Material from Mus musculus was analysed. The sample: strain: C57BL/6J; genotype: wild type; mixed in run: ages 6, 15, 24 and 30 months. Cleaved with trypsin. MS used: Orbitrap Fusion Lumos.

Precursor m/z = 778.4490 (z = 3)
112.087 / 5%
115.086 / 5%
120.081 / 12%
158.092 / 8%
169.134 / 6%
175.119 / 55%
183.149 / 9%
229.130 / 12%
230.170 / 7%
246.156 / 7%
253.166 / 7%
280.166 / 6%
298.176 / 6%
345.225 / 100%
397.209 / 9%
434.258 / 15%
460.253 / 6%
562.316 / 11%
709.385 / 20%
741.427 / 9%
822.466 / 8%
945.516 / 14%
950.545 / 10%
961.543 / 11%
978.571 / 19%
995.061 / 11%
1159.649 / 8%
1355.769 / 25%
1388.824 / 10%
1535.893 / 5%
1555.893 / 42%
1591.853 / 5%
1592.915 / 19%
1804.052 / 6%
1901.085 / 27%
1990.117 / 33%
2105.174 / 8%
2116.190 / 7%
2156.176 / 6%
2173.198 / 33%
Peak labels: y1 at 175.12, y2 at 246.16, y3 at 345.23, y4 at 460.25, y7 at 741.43, y9 at 945.52, y11 at 1159.65, y13 at 1355.77, y18++ at 950.55, b1 at 434.26, b3 at 562.32, b4 at 709.39, b5 at 822.47, b6 at 978.57, b10 at 1388.82, b11 at 1535.89, b12 at 1592.92, b16++ at 995.06, y1-NH3 at 158.09, y2-NH3 at 229.13, b6-NH3 at 961.54, internal PVT-H2O at 280.17, internal PVT at 298.18, internal PIAD at 397.21, imm R-NH3 at 112.09, imm F at 120.08
Top candidate: (tmtpro)-EAGFLRPVTIFGPIADVAR, secure
Modified residues: a TMTpro tag on the N-terminus; Elemental formula: C102[13C]7H174N26[15N]2O28; Calculated mass: 2332.3228 Da; Precursor mass error: +1.0 ppm; Share of listed intensity explained: 68%; Bonds covered: 13 of 18; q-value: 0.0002; Taxon: Mus musculus; Order not shown by the fragments: A2-G3, P7-V8, T9-I10, P13-A15